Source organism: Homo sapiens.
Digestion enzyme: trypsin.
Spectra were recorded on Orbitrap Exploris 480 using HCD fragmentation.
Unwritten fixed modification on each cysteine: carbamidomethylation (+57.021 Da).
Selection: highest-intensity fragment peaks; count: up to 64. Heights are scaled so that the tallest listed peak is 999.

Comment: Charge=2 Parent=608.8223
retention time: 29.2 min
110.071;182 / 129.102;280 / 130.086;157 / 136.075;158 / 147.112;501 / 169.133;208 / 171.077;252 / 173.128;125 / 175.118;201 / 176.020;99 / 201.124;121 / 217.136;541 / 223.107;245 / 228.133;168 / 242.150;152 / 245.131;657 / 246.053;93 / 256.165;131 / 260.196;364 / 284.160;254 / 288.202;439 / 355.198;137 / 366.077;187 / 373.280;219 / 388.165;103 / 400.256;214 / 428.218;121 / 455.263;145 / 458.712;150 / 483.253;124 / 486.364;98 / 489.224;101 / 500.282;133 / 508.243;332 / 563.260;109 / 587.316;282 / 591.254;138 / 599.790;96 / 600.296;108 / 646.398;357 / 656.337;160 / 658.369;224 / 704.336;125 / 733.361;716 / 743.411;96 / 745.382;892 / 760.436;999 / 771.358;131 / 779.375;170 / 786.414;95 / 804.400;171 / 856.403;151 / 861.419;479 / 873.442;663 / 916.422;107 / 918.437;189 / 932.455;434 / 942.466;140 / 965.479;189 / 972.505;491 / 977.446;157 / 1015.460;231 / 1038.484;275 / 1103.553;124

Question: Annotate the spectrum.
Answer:
175.12: y1 +R
288.20: y2 +I
500.28: y4 +PD
587.32: y5 +S
745.38: y7 +SA
873.44: y8 +Q
972.51: y9 +V
1103.55: y10 +M
245.13: b2 +IM
483.25: y4-NH3
428.22: y8-H2O 2+
217.14: a2

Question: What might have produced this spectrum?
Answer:
1) IMVQSASPDIR: high